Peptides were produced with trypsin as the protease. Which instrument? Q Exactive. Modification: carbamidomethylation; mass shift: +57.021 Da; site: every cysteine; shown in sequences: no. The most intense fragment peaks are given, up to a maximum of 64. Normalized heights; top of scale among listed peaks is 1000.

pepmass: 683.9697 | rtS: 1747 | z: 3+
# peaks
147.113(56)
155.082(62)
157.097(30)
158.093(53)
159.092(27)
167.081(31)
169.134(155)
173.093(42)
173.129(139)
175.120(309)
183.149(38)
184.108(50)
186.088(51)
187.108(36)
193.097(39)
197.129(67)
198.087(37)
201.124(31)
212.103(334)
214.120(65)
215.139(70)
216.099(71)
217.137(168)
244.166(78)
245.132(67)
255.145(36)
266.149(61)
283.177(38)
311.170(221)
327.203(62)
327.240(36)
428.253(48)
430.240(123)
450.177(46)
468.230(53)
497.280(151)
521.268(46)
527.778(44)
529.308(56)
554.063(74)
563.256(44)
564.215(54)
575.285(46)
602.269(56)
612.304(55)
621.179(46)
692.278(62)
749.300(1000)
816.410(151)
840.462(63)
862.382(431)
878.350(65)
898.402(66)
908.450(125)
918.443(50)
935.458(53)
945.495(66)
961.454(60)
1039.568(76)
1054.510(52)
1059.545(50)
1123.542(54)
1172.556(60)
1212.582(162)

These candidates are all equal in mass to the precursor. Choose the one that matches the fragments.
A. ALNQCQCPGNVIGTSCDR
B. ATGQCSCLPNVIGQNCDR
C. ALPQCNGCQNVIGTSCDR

B: ATGQCSCLPNVIGQNCDR. Looking at matched b and y ions, we get 2 for A, 10 for B and 2 for C.

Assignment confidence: 99%
Peaks accounted for: 155.082 is b2-H2O+, 158.093 is y1-NH3+, 173.093 is b2+, 175.120 is y1+, 186.088 is int(GQ), 212.103 is b3-H2O+, 214.120 is int(NV), 311.170 is int(PNV), 327.203 is int(NVI), 450.177 is y3+, 564.215 is y4+, 692.278 is y5+, 749.300 is y6+, 862.382 is y7+, 878.350 is b8+, 961.454 is y8+, 1172.556 is y10+